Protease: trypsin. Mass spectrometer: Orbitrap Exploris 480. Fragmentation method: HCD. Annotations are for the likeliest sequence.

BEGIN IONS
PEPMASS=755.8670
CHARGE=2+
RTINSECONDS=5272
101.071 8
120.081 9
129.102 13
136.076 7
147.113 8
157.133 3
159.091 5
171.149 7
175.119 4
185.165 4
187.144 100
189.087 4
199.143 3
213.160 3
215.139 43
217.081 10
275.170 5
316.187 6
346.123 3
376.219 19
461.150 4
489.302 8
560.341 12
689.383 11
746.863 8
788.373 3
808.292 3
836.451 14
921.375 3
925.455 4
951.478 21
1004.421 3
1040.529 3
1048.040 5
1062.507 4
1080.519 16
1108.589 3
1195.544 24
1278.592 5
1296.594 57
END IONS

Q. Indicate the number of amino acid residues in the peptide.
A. 13 amino acid residues.

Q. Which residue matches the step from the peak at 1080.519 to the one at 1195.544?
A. Here the gap is 115.025, a match for aspartate (D) with its residue mass of 115.027.

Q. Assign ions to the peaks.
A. y1 +K at 147.113, y2 +Q at 275.170, y3 +T at 376.219, y4 +L at 489.302, y5 +A at 560.341, y6 +E at 689.383, y7 +F at 836.451, y8 +D at 951.478, y9 +E at 1080.519, y10 +D at 1195.544, y11 +T at 1296.594, b2 +TL at 215.139, b3 +T at 316.187, y1-H2O at 129.102, y9-H2O at 1062.507, y11-H2O at 1278.592, b9-H2O at 1004.421, a2 at 187.144, precursor-H2O 2+ at 746.863, int(TD-CO) at 189.087, int(TD) at 217.081, int(TDE) at 346.123, int(TDED) at 461.150, immonium Q at 101.071, immonium F at 120.081

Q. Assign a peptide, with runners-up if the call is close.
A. TLTDEDFEALTQK (very high)

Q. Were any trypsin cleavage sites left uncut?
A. It has none.